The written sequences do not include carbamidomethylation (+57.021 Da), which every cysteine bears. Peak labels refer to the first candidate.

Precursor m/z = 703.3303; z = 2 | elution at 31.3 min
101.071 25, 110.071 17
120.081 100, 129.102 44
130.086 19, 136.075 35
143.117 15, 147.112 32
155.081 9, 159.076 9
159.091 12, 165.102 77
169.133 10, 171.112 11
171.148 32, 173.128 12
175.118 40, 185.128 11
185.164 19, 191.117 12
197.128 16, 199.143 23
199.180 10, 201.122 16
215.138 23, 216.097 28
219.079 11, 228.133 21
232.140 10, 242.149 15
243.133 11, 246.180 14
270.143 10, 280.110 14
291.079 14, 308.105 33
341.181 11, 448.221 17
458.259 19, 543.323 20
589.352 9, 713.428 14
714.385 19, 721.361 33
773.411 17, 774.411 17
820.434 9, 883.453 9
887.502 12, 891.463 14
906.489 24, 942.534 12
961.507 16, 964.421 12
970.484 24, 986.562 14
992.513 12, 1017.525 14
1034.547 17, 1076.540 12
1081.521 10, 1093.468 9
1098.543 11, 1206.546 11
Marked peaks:
- 147.112: y1
- 246.180: y2
- 589.352: y5
- 883.453: y7
- 970.484: y8
- 1098.543: y9
- 308.105: b2
- 129.102: y1-H2O
- 130.086: y1-NH3
- 906.489: y8-CH4SO
- 1034.547: y9-CH4SO
- 1081.521: y9-NH3
- 280.110: a2
- 101.071: imm Q
- 120.081: imm F
Suggested sequence: FCQSFM(ox)TELVK, probability 99%
Mods: oxidation on M6 | Intensity explained: 31% | Cleavages seen: 6 of 10 | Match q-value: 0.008 | Measured neutral mass: 1404.646 Da | Order not fixed by the main ion series: F1-C2, F5-M6, T7-L9

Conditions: Recorded for this sample: organism: Homo sapiens; material: ancient dental calculus; protein fraction: insoluble (GuHCl). Cleaved with trypsin.